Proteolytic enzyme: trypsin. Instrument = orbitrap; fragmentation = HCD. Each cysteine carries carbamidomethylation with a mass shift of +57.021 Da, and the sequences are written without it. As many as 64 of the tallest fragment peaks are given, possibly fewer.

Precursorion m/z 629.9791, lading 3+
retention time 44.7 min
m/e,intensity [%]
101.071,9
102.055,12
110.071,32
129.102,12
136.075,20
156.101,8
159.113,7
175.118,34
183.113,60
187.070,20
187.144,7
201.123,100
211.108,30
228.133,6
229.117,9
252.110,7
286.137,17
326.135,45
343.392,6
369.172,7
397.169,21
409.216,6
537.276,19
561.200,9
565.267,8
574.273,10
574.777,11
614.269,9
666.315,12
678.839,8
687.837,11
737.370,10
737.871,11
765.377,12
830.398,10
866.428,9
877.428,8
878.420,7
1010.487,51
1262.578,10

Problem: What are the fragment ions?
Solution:
y1 +R	175.118
y3 +AY	409.216
y4 +Q	537.276
y5 +E	666.315
y6 +V	765.377
y7 +T	866.428
y9 +GS	1010.487
y10^2 +H	574.273
y12^2 +IN	687.837
y13^2 +V	737.370
y15^2 +DA	830.398
b2 +EV	229.117
b8	878.420
y10-H2O^2	565.267
y12-H2O^2	678.839
b2-H2O	211.108
b3-H2O	326.135
b4-H2O	397.169
a1	102.055
a2	201.123
internal-DA	187.070
internal-IN	228.133
internal-VDA	286.137
Q immonium	101.071
H immonium	110.071
Y immonium	136.075
y10^2 M+1	574.777
y13^2 M+1	737.871

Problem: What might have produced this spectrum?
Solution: EVDAVINHGSTVEQAYR (firm, 99%)

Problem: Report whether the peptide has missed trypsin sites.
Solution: No missed sites.

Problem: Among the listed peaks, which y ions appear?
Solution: y1, y3, y4, y5, y6, y7, y9, y10, y12, y13 and y15.